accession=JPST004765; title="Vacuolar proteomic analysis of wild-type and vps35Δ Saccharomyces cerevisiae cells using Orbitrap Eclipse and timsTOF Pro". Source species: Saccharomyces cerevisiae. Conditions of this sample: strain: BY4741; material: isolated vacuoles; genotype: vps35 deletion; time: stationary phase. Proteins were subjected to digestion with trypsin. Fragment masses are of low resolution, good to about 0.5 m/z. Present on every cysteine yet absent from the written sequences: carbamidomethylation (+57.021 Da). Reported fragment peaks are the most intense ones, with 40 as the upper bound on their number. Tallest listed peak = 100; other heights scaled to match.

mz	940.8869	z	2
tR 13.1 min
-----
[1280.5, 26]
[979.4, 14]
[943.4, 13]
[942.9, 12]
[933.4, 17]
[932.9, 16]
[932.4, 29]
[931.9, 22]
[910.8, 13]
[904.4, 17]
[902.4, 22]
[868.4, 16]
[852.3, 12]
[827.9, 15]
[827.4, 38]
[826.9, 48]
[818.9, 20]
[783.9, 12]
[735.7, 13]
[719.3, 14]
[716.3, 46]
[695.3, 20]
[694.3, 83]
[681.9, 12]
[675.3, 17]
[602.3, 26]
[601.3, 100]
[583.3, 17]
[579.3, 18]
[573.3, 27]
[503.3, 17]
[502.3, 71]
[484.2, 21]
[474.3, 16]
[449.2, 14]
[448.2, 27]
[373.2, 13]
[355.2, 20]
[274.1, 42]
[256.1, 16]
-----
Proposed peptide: LDSGEVDADGDIDMGEDK
Probability: 0.99
PTMs: none
Organism: Saccharomyces cerevisiae
Observed mass: 1879.759 Da
Peak assignments: 355.2 (b4-18), 373.2 (b4), 448.2 (y4), 474.3 (a5), 484.2 (b5-18), 502.3 (b5), 503.3 (b5 M+1), 573.3 (a6), 579.3 (y5), 583.3 (b6-18), 601.3 (b6), 602.3 (b6 M+1), 694.3 (y6), 695.3 (y6 M+1), 716.3 (b7), 826.9 (y16^2), 902.4 (b9), 904.4 (y8-18), 931.9 (parent-18^2), 979.4 (y9), 1280.5 (y12)